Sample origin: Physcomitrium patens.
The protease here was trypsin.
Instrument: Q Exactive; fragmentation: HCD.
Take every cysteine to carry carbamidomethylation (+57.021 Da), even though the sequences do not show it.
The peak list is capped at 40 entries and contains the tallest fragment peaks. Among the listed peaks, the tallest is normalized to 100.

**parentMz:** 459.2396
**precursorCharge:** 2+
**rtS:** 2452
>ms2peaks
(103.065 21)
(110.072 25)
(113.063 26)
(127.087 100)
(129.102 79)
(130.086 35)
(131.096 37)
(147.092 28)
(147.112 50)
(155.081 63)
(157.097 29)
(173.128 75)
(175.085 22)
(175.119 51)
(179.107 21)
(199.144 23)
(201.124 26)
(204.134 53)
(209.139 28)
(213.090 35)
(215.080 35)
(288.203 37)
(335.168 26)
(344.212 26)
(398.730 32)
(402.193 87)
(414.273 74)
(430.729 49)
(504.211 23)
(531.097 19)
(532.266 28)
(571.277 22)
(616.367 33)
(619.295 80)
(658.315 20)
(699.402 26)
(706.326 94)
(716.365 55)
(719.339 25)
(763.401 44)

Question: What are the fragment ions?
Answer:
ion	m/z
a2	127.09
y1-H2O	129.10
y4	414.27
b2	155.08
y2	204.13
y1	147.11
y8²⁺	430.73
y7	763.40
y1-NH3	130.09
y6	616.37
y8-CH4SO²⁺	398.73
y7-CH4SO	699.40
b5	504.21

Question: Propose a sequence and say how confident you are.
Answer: GPM(+15.99)TTPIGK (high)

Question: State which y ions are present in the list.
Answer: y1, y2, y4, y6, y7 and y8.

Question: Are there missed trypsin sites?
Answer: No, none.